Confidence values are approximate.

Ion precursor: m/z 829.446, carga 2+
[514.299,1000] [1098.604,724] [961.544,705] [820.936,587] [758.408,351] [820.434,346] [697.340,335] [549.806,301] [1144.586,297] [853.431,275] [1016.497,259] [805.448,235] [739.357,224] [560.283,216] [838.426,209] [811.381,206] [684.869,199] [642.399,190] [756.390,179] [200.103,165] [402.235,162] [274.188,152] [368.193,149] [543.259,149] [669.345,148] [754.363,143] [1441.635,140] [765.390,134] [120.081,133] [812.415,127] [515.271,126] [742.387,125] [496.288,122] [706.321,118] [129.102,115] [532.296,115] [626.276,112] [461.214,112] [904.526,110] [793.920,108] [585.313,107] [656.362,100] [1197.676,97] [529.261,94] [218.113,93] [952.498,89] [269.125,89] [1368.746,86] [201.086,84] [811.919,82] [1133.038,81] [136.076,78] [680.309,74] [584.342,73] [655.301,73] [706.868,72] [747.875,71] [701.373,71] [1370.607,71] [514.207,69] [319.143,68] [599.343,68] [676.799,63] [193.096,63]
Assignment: AAFGNVHGVYKPGNVK (0.99)
PTMs: none; Chemical formula: C76H116N22O20; Calculated mass: 1656.8736 Da; Intensity explained: 70%; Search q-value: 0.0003; From protein: Fructose-bisphosphate aldolase (Celly_0650, F0RB83); Species: Cellulophaga lytica; Neutral mass: 1656.877 Da; Specificity: one end was not made by the enzyme; Stretches of unproven order: P12-V15
Fragment ions:
[514.299,1000] [y5] [1098.604,724] [y10] [961.544,705] [y9] [820.936,587] [p-NH3^2+] [758.408,351] [y14^2+] [820.434,346] [p-H2O^2+] [697.340,335] [b7] [549.806,301] [y10^2+] [1144.586,297] [b11] [853.431,275] [b9] [1016.497,259] [b10] [805.448,235] [y7] [739.357,224] [?] [560.283,216] [b6] [838.426,209] [?] [811.381,206] [?] [684.869,199] [y13^2+] [642.399,190] [y6] [756.390,179] [b15^2+] [200.103,165] [?] [402.235,162] [?] [274.188,152] [?] [368.193,149] [int(PGNV)] [543.259,149] [b6-NH3] [669.345,148] [a7] [754.363,143] [b8] [1441.635,140] [?] [765.390,134] [?] [120.081,133] [imm(F)] [812.415,127] [?] [515.271,126] [?] [742.387,125] [?] [496.288,122] [?] [706.321,118] [?] [129.102,115] [y1-H2O] [532.296,115] [?] [626.276,112] [?] [461.214,112] [b5] [904.526,110] [y8] [793.920,108] [y15^2+] [585.313,107] [?] [656.362,100] [y12^2+] [1197.676,97] [y11] [529.261,94] [?] [218.113,93] [?] [952.498,89] [?] [269.125,89] [int(PGN)] [1368.746,86] [y13] [201.086,84] [?] [811.919,82] [?] [1133.038,81] [?] [136.076,78] [imm(Y)] [680.309,74] [b7-NH3] [584.342,73] [?] [655.301,73] [?] [706.868,72] [?] [747.875,71] [b15-NH3^2+] [701.373,71] [?] [1370.607,71] [?] [514.207,69] [?] [319.143,68] [int(FGN)] [599.343,68] [y11^2+] [676.799,63] [?] [193.096,63] [?]

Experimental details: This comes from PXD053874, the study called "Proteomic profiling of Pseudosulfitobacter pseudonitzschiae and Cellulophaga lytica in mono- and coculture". Species in the dataset: Cellulophaga lytica and Pseudosulfitobacter pseudonitzschiae. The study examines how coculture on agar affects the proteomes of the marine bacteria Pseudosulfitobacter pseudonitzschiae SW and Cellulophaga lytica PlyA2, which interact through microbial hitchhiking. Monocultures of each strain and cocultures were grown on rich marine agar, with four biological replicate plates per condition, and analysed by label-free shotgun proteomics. Conditions of this sample: material: cells from agar colonies; medium: RMAR agar (1.2% agar). The proteins were cleaved with trypsin. These are HCD spectra acquired on Orbitrap Exploris 480.